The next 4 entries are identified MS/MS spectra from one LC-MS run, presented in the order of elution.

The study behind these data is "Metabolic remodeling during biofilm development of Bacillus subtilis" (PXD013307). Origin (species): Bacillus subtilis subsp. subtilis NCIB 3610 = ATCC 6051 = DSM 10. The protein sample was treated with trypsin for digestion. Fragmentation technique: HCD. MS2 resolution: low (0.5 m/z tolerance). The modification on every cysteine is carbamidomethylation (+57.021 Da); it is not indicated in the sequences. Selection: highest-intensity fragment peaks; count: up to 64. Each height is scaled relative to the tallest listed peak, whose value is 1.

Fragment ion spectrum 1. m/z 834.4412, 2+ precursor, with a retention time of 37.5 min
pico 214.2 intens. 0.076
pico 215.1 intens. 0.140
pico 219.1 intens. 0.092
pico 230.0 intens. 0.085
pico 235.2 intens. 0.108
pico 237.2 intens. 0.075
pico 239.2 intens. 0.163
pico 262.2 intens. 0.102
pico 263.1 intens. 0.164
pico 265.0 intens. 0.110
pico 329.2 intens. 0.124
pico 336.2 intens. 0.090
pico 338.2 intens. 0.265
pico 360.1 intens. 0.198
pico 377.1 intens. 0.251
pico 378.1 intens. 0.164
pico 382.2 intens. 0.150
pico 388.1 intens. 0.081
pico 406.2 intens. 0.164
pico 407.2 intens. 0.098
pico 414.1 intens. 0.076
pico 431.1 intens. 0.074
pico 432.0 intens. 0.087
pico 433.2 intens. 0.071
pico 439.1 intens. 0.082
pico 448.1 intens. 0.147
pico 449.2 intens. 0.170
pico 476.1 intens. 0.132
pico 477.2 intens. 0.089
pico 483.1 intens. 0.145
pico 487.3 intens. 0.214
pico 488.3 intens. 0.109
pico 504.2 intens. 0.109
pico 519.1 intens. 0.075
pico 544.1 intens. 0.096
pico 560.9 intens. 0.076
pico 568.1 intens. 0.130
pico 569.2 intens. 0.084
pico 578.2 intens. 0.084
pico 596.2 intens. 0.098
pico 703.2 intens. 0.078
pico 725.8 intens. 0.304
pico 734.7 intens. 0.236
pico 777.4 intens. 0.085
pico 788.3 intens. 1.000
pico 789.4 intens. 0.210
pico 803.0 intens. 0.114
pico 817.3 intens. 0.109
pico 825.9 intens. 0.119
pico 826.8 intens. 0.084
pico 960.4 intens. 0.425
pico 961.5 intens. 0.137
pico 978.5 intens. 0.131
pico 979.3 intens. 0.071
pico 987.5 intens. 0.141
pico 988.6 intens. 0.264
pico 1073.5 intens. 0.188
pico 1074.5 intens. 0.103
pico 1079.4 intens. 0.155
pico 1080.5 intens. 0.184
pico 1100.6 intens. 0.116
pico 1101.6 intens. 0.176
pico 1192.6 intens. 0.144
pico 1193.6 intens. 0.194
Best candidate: TVHTELGNITDVVNR
ID confidence: very likely
PTMs: none
Cleavages seen: 7 of 14
Protein: DNA mismatch repair protein MutL (mutL, P49850)
Assignments:
pico 214.2 intens. 0.076 [none]
pico 215.1 intens. 0.140 [none]
pico 219.1 intens. 0.092 [none]
pico 230.0 intens. 0.085 [none]
pico 235.2 intens. 0.108 [none]
pico 237.2 intens. 0.075 [none]
pico 239.2 intens. 0.163 [none]
pico 262.2 intens. 0.102 [none]
pico 263.1 intens. 0.164 [none]
pico 265.0 intens. 0.110 [none]
pico 329.2 intens. 0.124 [none]
pico 336.2 intens. 0.090 [none]
pico 338.2 intens. 0.265 [b3]
pico 360.1 intens. 0.198 [none]
pico 377.1 intens. 0.251 [none]
pico 378.1 intens. 0.164 [none]
pico 382.2 intens. 0.150 [none]
pico 388.1 intens. 0.081 [y3]
pico 406.2 intens. 0.164 [none]
pico 407.2 intens. 0.098 [none]
pico 414.1 intens. 0.076 [none]
pico 431.1 intens. 0.074 [none]
pico 432.0 intens. 0.087 [none]
pico 433.2 intens. 0.071 [none]
pico 439.1 intens. 0.082 [b4]
pico 448.1 intens. 0.147 [none]
pico 449.2 intens. 0.170 [none]
pico 476.1 intens. 0.132 [none]
pico 477.2 intens. 0.089 [none]
pico 483.1 intens. 0.145 [none]
pico 487.3 intens. 0.214 [y4]
pico 488.3 intens. 0.109 [none]
pico 504.2 intens. 0.109 [none]
pico 519.1 intens. 0.075 [none]
pico 544.1 intens. 0.096 [none]
pico 560.9 intens. 0.076 [none]
pico 568.1 intens. 0.130 [b5]
pico 569.2 intens. 0.084 [none]
pico 578.2 intens. 0.084 [none]
pico 596.2 intens. 0.098 [none]
pico 703.2 intens. 0.078 [y6]
pico 725.8 intens. 0.304 [y13-H2O^2+]
pico 734.7 intens. 0.236 [none]
pico 777.4 intens. 0.085 [none]
pico 788.3 intens. 1.000 [none]
pico 789.4 intens. 0.210 [none]
pico 803.0 intens. 0.114 [none]
pico 817.3 intens. 0.109 [none]
pico 825.9 intens. 0.119 [none]
pico 826.8 intens. 0.084 [none]
pico 960.4 intens. 0.425 [none]
pico 961.5 intens. 0.137 [none]
pico 978.5 intens. 0.131 [none]
pico 979.3 intens. 0.071 [none]
pico 987.5 intens. 0.141 [y9]
pico 988.6 intens. 0.264 [none]
pico 1073.5 intens. 0.188 [none]
pico 1074.5 intens. 0.103 [none]
pico 1079.4 intens. 0.155 [none]
pico 1080.5 intens. 0.184 [none]
pico 1100.6 intens. 0.116 [y10]
pico 1101.6 intens. 0.176 [none]
pico 1192.6 intens. 0.144 [none]
pico 1193.6 intens. 0.194 [none]

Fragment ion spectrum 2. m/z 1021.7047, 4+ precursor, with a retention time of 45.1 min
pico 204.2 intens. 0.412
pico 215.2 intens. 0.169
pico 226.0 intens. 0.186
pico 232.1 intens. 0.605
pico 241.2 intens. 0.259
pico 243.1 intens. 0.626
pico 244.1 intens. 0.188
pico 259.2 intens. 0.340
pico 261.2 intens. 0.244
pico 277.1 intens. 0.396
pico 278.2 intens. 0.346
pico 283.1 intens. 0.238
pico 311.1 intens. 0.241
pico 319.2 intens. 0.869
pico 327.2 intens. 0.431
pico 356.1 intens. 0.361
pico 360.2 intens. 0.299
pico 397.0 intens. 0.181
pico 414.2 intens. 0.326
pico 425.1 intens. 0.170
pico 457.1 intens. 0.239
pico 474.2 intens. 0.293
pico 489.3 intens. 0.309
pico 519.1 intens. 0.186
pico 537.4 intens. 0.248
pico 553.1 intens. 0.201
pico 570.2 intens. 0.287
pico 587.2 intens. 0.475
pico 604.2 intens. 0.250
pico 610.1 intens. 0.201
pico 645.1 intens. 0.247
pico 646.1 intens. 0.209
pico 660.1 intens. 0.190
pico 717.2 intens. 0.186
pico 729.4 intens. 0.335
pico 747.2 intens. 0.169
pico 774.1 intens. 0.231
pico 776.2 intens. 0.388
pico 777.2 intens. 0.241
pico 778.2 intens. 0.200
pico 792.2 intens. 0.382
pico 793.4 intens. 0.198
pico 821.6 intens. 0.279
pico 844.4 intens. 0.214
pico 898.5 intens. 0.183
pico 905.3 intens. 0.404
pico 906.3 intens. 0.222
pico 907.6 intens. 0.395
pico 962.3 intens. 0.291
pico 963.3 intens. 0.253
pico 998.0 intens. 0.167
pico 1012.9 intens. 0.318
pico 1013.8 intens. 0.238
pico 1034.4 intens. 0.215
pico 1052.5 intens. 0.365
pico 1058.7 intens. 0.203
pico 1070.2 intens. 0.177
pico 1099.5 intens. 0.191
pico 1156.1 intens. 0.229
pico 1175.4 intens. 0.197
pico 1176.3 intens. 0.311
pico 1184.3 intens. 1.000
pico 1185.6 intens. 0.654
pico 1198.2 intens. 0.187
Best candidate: CASPNDFIFYNQLEGGNGSVVHSGDNLTGAGEGDDENVK
ID confidence: very likely
PTMs: only the fixed ones
Cleavages seen: 11 of 38
Protein: General stress protein 16U (yceD, P80875)
Assignments:
pico 204.2 intens. 0.412 [a2]
pico 215.2 intens. 0.169 [none]
pico 226.0 intens. 0.186 [none]
pico 232.1 intens. 0.605 [b2]
pico 241.2 intens. 0.259 [none]
pico 243.1 intens. 0.626 [none]
pico 244.1 intens. 0.188 [none]
pico 259.2 intens. 0.340 [none]
pico 261.2 intens. 0.244 [none]
pico 277.1 intens. 0.396 [none]
pico 278.2 intens. 0.346 [none]
pico 283.1 intens. 0.238 [none]
pico 311.1 intens. 0.241 [none]
pico 319.2 intens. 0.869 [b3]
pico 327.2 intens. 0.431 [none]
pico 356.1 intens. 0.361 [none]
pico 360.2 intens. 0.299 [y3]
pico 397.0 intens. 0.181 [none]
pico 414.2 intens. 0.326 [none]
pico 425.1 intens. 0.170 [none]
pico 457.1 intens. 0.239 [none]
pico 474.2 intens. 0.293 [none]
pico 489.3 intens. 0.309 [y4]
pico 519.1 intens. 0.186 [none]
pico 537.4 intens. 0.248 [none]
pico 553.1 intens. 0.201 [none]
pico 570.2 intens. 0.287 [none]
pico 587.2 intens. 0.475 [none]
pico 604.2 intens. 0.250 [y5]
pico 610.1 intens. 0.201 [none]
pico 645.1 intens. 0.247 [b6]
pico 646.1 intens. 0.209 [none]
pico 660.1 intens. 0.190 [none]
pico 717.2 intens. 0.186 [none]
pico 729.4 intens. 0.335 [none]
pico 747.2 intens. 0.169 [none]
pico 774.1 intens. 0.231 [none]
pico 776.2 intens. 0.388 [y7]
pico 777.2 intens. 0.241 [y7 M+1]
pico 778.2 intens. 0.200 [none]
pico 792.2 intens. 0.382 [b7]
pico 793.4 intens. 0.198 [b7 M+1]
pico 821.6 intens. 0.279 [none]
pico 844.4 intens. 0.214 [none]
pico 898.5 intens. 0.183 [none]
pico 905.3 intens. 0.404 [y8 or b8]
pico 906.3 intens. 0.222 [none]
pico 907.6 intens. 0.395 [none]
pico 962.3 intens. 0.291 [y9]
pico 963.3 intens. 0.253 [none]
pico 998.0 intens. 0.167 [y20-H2O^2+]
pico 1012.9 intens. 0.318 [none]
pico 1013.8 intens. 0.238 [none]
pico 1034.4 intens. 0.215 [b9-H2O]
pico 1052.5 intens. 0.365 [b9]
pico 1058.7 intens. 0.203 [none]
pico 1070.2 intens. 0.177 [none]
pico 1099.5 intens. 0.191 [none]
pico 1156.1 intens. 0.229 [none]
pico 1175.4 intens. 0.197 [none]
pico 1176.3 intens. 0.311 [none]
pico 1184.3 intens. 1.000 [none]
pico 1185.6 intens. 0.654 [y34^3+]
pico 1198.2 intens. 0.187 [none]

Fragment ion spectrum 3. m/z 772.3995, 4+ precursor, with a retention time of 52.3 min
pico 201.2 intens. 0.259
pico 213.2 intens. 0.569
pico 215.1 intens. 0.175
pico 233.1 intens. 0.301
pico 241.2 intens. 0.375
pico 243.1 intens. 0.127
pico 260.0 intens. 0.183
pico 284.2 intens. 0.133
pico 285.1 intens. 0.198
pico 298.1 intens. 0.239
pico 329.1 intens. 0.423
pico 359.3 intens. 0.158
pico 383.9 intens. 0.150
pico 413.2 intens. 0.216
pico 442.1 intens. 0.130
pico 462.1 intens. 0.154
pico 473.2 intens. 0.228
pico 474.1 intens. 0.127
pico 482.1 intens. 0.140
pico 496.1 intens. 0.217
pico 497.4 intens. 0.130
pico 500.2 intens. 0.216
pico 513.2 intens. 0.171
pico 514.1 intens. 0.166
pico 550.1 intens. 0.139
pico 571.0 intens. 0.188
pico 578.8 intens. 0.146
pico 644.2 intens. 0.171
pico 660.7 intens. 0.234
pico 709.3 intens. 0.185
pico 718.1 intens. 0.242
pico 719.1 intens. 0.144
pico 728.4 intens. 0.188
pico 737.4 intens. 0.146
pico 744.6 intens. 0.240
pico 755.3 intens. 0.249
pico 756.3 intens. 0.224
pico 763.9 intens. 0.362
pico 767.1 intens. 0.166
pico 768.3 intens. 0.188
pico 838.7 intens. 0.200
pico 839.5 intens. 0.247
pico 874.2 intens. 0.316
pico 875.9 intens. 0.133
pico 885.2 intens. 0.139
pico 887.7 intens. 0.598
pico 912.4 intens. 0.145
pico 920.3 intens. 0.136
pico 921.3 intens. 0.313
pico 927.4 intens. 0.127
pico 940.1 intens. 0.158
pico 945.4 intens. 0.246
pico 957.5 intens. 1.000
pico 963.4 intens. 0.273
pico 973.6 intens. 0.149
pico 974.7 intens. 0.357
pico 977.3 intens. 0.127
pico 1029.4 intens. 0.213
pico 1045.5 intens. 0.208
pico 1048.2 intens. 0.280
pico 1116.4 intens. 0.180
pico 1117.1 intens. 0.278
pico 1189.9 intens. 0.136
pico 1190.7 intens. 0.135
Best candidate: SIQVGSHFHFAEANGALLFDRELAIGMR
ID confidence: very likely
PTMs: none
Cleavages seen: 9 of 27
Protein: Urease subunit beta (ureB, P71035)
Assignments:
pico 201.2 intens. 0.259 [b2]
pico 213.2 intens. 0.569 [none]
pico 215.1 intens. 0.175 [none]
pico 233.1 intens. 0.301 [none]
pico 241.2 intens. 0.375 [none]
pico 243.1 intens. 0.127 [none]
pico 260.0 intens. 0.183 [none]
pico 284.2 intens. 0.133 [none]
pico 285.1 intens. 0.198 [none]
pico 298.1 intens. 0.239 [none]
pico 329.1 intens. 0.423 [b3]
pico 359.3 intens. 0.158 [none]
pico 383.9 intens. 0.150 [none]
pico 413.2 intens. 0.216 [none]
pico 442.1 intens. 0.130 [none]
pico 462.1 intens. 0.154 [none]
pico 473.2 intens. 0.228 [none]
pico 474.1 intens. 0.127 [none]
pico 482.1 intens. 0.140 [none]
pico 496.1 intens. 0.217 [none]
pico 497.4 intens. 0.130 [b9^2+]
pico 500.2 intens. 0.216 [none]
pico 513.2 intens. 0.171 [none]
pico 514.1 intens. 0.166 [none]
pico 550.1 intens. 0.139 [none]
pico 571.0 intens. 0.188 [b10^2+]
pico 578.8 intens. 0.146 [none]
pico 644.2 intens. 0.171 [none]
pico 660.7 intens. 0.234 [none]
pico 709.3 intens. 0.185 [b7]
pico 718.1 intens. 0.242 [none]
pico 719.1 intens. 0.144 [none]
pico 728.4 intens. 0.188 [none]
pico 737.4 intens. 0.146 [none]
pico 744.6 intens. 0.240 [none]
pico 755.3 intens. 0.249 [none]
pico 756.3 intens. 0.224 [none]
pico 763.9 intens. 0.362 [none]
pico 767.1 intens. 0.166 [none]
pico 768.3 intens. 0.188 [none]
pico 838.7 intens. 0.200 [y15^2+]
pico 839.5 intens. 0.247 [none]
pico 874.2 intens. 0.316 [y16^2+]
pico 875.9 intens. 0.133 [none]
pico 885.2 intens. 0.139 [none]
pico 887.7 intens. 0.598 [none]
pico 912.4 intens. 0.145 [none]
pico 920.3 intens. 0.136 [none]
pico 921.3 intens. 0.313 [none]
pico 927.4 intens. 0.127 [none]
pico 940.1 intens. 0.158 [none]
pico 945.4 intens. 0.246 [y8]
pico 957.5 intens. 1.000 [none]
pico 963.4 intens. 0.273 [none]
pico 973.6 intens. 0.149 [none]
pico 974.7 intens. 0.357 [none]
pico 977.3 intens. 0.127 [none]
pico 1029.4 intens. 0.213 [none]
pico 1045.5 intens. 0.208 [none]
pico 1048.2 intens. 0.280 [none]
pico 1116.4 intens. 0.180 [y20^2+]
pico 1117.1 intens. 0.278 [none]
pico 1189.9 intens. 0.136 [y21^2+]
pico 1190.7 intens. 0.135 [none]

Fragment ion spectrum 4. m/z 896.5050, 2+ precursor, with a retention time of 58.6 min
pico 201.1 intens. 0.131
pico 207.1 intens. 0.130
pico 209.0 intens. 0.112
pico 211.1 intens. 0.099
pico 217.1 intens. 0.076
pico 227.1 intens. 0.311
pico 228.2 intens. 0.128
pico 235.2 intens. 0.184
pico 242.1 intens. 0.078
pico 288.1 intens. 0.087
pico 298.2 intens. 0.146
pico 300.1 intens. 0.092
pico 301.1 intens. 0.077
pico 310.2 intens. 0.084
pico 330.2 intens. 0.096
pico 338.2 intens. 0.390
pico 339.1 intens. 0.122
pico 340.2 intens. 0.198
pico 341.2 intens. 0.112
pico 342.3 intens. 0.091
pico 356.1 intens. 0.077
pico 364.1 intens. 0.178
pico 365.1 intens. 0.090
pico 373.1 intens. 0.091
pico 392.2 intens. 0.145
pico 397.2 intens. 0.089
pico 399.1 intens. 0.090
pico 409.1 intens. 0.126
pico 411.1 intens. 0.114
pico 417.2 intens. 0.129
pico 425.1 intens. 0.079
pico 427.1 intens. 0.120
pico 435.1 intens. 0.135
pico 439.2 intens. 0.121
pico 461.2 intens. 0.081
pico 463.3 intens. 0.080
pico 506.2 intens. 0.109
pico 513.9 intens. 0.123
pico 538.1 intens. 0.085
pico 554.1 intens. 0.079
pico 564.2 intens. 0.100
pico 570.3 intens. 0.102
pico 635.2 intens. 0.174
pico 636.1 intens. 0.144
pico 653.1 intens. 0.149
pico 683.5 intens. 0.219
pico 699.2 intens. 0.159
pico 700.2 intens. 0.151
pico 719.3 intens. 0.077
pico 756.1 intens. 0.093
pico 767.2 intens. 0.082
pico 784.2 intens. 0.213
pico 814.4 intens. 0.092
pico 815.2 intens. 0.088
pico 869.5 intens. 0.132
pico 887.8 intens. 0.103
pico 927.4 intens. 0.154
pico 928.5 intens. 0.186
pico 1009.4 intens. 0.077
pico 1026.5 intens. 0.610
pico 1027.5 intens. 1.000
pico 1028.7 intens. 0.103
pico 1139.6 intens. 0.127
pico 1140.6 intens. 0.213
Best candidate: SFEAFAIPTIIGEIKR
ID confidence: very likely
PTMs: none
Cleavages seen: 5 of 15
Protein: RNA polymerase sigma-B factor (sigB, P06574)
Assignments:
pico 201.1 intens. 0.131 [none]
pico 207.1 intens. 0.130 [a2]
pico 209.0 intens. 0.112 [none]
pico 211.1 intens. 0.099 [none]
pico 217.1 intens. 0.076 [b2-H2O]
pico 227.1 intens. 0.311 [none]
pico 228.2 intens. 0.128 [none]
pico 235.2 intens. 0.184 [b2]
pico 242.1 intens. 0.078 [none]
pico 288.1 intens. 0.087 [none]
pico 298.2 intens. 0.146 [none]
pico 300.1 intens. 0.092 [none]
pico 301.1 intens. 0.077 [none]
pico 310.2 intens. 0.084 [none]
pico 330.2 intens. 0.096 [none]
pico 338.2 intens. 0.390 [none]
pico 339.1 intens. 0.122 [none]
pico 340.2 intens. 0.198 [none]
pico 341.2 intens. 0.112 [none]
pico 342.3 intens. 0.091 [none]
pico 356.1 intens. 0.077 [none]
pico 364.1 intens. 0.178 [b3]
pico 365.1 intens. 0.090 [none]
pico 373.1 intens. 0.091 [none]
pico 392.2 intens. 0.145 [none]
pico 397.2 intens. 0.089 [none]
pico 399.1 intens. 0.090 [none]
pico 409.1 intens. 0.126 [none]
pico 411.1 intens. 0.114 [none]
pico 417.2 intens. 0.129 [b4-H2O]
pico 425.1 intens. 0.079 [none]
pico 427.1 intens. 0.120 [none]
pico 435.1 intens. 0.135 [b4]
pico 439.2 intens. 0.121 [none]
pico 461.2 intens. 0.081 [none]
pico 463.3 intens. 0.080 [none]
pico 506.2 intens. 0.109 [none]
pico 513.9 intens. 0.123 [y9^2+]
pico 538.1 intens. 0.085 [none]
pico 554.1 intens. 0.079 [a5]
pico 564.2 intens. 0.100 [b5-H2O]
pico 570.3 intens. 0.102 [y10^2+]
pico 635.2 intens. 0.174 [b6-H2O]
pico 636.1 intens. 0.144 [none]
pico 653.1 intens. 0.149 [b6]
pico 683.5 intens. 0.219 [none]
pico 699.2 intens. 0.159 [none]
pico 700.2 intens. 0.151 [none]
pico 719.3 intens. 0.077 [none]
pico 756.1 intens. 0.093 [none]
pico 767.2 intens. 0.082 [none]
pico 784.2 intens. 0.213 [none]
pico 814.4 intens. 0.092 [none]
pico 815.2 intens. 0.088 [none]
pico 869.5 intens. 0.132 [none]
pico 887.8 intens. 0.103 [none]
pico 927.4 intens. 0.154 [none]
pico 928.5 intens. 0.186 [none]
pico 1009.4 intens. 0.077 [y9-NH3]
pico 1026.5 intens. 0.610 [y9]
pico 1027.5 intens. 1.000 [none]
pico 1028.7 intens. 0.103 [none]
pico 1139.6 intens. 0.127 [y10]
pico 1140.6 intens. 0.213 [none]